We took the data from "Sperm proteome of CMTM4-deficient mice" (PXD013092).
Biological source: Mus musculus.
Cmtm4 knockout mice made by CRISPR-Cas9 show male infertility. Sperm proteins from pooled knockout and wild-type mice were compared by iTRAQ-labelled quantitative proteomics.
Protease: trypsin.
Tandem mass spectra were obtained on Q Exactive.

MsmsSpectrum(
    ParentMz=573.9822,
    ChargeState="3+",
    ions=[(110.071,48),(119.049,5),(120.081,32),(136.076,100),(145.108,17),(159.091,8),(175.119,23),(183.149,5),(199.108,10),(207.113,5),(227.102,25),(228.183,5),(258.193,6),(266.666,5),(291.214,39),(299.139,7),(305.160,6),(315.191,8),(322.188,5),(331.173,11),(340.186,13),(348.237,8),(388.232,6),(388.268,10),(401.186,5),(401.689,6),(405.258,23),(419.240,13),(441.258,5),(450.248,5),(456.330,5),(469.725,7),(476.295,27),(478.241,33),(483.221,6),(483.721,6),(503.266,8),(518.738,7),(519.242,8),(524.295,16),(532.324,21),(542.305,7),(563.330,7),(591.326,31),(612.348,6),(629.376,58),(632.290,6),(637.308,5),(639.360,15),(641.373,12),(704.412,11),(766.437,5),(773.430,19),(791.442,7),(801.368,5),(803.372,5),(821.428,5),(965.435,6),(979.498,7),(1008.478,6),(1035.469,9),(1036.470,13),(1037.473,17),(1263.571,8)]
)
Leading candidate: (+144.10)-ADFILSYHPPIFR [99%]
Elemental formula: C81[13C]3H122N19[15N]O19 | Calculated mass: 1718.9266 Da | Precursor error: -1.1 ppm | Explained intensity: 50% | Backbone bonds with an ion: 10 of 12 | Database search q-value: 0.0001 | Precursor neutral mass: 1718.925 Da | Residues the ladder does not order: A1-D2, P10-I11
Matched peaks: 175.119 [y1]; 322.188 [y2]; 532.324 [y4]; 266.666 [y4(2+)]; 629.376 [y5]; 315.191 [y5(2+)]; 766.437 [y6]; 331.173 [b2]; 478.241 [b3]; 591.326 [b4]; 704.412 [b5]; 791.442 [b6]; 305.160 [y2-NH3]; 612.348 [y5-NH3]; 450.248 [a3]; 563.330 [a4]; 110.071 [imm H]; 120.081 [imm F]; 136.076 [imm Y]; 145.108 [whole tag]